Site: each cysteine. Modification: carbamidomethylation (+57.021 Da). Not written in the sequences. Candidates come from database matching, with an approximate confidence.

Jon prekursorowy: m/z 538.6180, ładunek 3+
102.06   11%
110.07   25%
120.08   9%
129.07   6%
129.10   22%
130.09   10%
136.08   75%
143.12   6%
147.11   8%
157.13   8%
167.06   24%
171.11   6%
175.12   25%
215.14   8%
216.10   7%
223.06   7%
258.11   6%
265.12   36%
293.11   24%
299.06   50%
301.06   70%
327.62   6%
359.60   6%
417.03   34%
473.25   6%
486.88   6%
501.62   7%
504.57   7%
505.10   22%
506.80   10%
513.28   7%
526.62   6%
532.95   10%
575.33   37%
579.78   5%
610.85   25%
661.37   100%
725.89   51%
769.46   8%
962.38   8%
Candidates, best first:
* YETAHSRPVTLSPR: firm
PTMs: none
Molecular formula: C70H112N22O22
Monoisotopic mass: 1612.8322 Da
Precursor error: +0.0 ppm
Share of listed intensity explained: 54%
Protein's organism: Homo sapiens
Measured neutral mass: 1612.832 Da
Residues the ladder does not order: S6-R7, P8-P13
Labelled peaks:
102.06   11% (E immonium)
110.07   25% (H immonium)
120.08   9% (none)
129.07   6% (none)
129.10   22% (none)
130.09   10% (none)
136.08   75% (Y immonium)
143.12   6% (none)
147.11   8% (none)
157.13   8% (none)
167.06   24% (none)
171.11   6% (none)
175.12   25% (y_1)
215.14   8% (TL internal)
216.10   7% (none)
223.06   7% (none)
258.11   6% (none)
265.12   36% (a_2)
293.11   24% (b_2)
299.06   50% (none)
301.06   70% (none)
327.62   6% (none)
359.60   6% (none)
417.03   34% (none)
473.25   6% (none)
486.88   6% (none)
501.62   7% (none)
504.57   7% (none)
505.10   22% (none)
506.80   10% (y_9^2)
513.28   7% (none)
526.62   6% (none)
532.95   10% (none)
575.33   37% (y_10^2)
579.78   5% (none)
610.85   25% (y_11^2)
661.37   100% (y_12^2)
725.89   51% (y_13^2)
769.46   8% (y_7)
962.38   8% (none)

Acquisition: The sample was taken from Homo sapiens. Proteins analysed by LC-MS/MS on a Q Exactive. Sample details: method: Q Exactive, LC-MS/MS. enzyme=trypsin. Fragment ions were generated by HCD.